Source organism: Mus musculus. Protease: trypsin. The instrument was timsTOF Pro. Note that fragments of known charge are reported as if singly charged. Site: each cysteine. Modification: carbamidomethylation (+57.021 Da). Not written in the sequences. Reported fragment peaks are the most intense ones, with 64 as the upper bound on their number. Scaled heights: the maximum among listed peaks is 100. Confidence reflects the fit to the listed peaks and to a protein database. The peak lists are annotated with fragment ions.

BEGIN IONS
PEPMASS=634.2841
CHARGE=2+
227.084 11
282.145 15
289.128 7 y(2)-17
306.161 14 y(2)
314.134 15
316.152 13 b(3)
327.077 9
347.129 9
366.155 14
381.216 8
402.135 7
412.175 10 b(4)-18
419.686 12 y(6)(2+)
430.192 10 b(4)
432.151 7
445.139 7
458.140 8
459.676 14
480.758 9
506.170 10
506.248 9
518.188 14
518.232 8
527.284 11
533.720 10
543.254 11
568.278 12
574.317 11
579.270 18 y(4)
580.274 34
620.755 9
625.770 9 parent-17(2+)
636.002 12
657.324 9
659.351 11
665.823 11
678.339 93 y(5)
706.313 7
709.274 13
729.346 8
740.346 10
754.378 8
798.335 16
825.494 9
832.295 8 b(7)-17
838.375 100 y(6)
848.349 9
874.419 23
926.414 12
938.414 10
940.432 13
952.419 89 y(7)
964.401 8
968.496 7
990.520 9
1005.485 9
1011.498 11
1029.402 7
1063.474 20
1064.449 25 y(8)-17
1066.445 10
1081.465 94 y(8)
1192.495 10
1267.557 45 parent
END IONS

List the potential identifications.
SVENCVCIMR
Probability: 0.99

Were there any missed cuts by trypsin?
Zero.

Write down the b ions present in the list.
b3 and b4.